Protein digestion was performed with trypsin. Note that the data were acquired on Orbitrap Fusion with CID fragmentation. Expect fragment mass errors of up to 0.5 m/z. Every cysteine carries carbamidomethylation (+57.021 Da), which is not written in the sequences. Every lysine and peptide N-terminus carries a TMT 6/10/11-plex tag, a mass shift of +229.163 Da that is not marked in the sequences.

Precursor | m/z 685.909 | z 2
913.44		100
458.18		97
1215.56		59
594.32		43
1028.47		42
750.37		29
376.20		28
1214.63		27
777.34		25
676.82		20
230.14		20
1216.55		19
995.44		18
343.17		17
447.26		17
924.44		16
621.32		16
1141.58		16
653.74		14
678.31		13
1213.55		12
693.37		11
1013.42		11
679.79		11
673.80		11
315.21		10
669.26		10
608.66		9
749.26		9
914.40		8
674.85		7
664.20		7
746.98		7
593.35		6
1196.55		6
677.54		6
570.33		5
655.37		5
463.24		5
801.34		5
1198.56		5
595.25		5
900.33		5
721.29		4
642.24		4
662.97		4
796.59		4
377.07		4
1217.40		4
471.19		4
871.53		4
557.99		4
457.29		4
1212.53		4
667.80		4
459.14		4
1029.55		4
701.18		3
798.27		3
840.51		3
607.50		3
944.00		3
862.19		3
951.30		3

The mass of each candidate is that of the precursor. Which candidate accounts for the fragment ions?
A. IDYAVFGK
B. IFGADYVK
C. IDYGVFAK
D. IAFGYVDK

Answer: C
For the b and y ions, the match counts are 10 for A, 5 for B, 15 for C and 5 for D.

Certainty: confident
Marked peaks: {"y1 +K": 376.20, "y2 +A": 447.26, "y3 +F": 594.32, "y4 +V": 693.37, "y5 +G": 750.37, "y6 +Y": 913.44, "y6²⁺": 457.29, "y7 +D": 1028.47, "b1 +I": 343.17, "b2 +D": 458.18, "b3 +Y": 621.32, "b4 +G": 678.31, "b5 +V": 777.34, "b6 +F": 924.44, "b7 +A": 995.44, "a1": 315.21, "a3": 593.35, "p-H2O²⁺": 676.82, "y1 iso1": 377.07, "b2 iso1": 459.14, "y3 iso1": 595.25, "y6 iso1": 914.40, "y7 iso1": 1029.55}